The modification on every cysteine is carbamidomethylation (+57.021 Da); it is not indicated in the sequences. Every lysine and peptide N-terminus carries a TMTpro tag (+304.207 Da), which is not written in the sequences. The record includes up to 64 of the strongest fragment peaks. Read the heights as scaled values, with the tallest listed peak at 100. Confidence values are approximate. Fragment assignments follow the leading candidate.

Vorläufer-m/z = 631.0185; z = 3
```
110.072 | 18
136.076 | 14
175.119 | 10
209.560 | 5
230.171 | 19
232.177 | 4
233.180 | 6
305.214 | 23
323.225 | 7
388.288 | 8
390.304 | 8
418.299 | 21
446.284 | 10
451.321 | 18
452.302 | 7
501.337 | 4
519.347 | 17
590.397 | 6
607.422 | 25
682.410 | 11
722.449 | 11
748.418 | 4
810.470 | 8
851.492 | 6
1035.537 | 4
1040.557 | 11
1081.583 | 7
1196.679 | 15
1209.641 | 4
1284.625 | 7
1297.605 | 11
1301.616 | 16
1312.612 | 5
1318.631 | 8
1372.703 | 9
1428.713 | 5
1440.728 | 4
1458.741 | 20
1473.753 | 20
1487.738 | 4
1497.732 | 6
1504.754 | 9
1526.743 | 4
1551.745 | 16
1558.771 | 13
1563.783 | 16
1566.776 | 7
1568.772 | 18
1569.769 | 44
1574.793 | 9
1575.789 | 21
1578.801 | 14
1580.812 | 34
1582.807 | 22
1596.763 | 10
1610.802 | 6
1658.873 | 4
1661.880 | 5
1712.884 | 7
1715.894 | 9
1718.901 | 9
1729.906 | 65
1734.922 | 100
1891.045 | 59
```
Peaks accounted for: {"136.076": "imm Y", "305.214": "tag ion", "390.304": "a1", "418.299": "b1", "451.321": "y1", "501.337": "b2-18", "519.347": "b2", "590.397": "y2-17", "607.422": "y2", "682.410": "b3", "722.449": "y3", "810.470": "b4", "851.492": "y4", "1040.557": "b6", "1081.583": "y6", "1209.641": "y7", "1284.625": "b8", "1372.703": "y8", "1440.728": "b9", "1473.753": "y9", "1891.045": "prec"}
Candidates:
1. LTYQTEEDRK [99%]
Mods: only the fixed ones
Formula: C70[13C]14H137N17[15N]4O27
Calculated monoisotopic mass: 1890.0344 Da
Precursor error: -0.4 ppm
Matched intensity: 32%
Stretches of unproven order: T5-E6

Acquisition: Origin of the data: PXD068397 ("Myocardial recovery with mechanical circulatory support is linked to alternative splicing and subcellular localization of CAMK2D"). The sample is from Homo sapiens. The proteins had been digested by trypsin. Spectra from Q Exactive HF-X. The software merged each recognised isotope cluster into one peak at charge 1.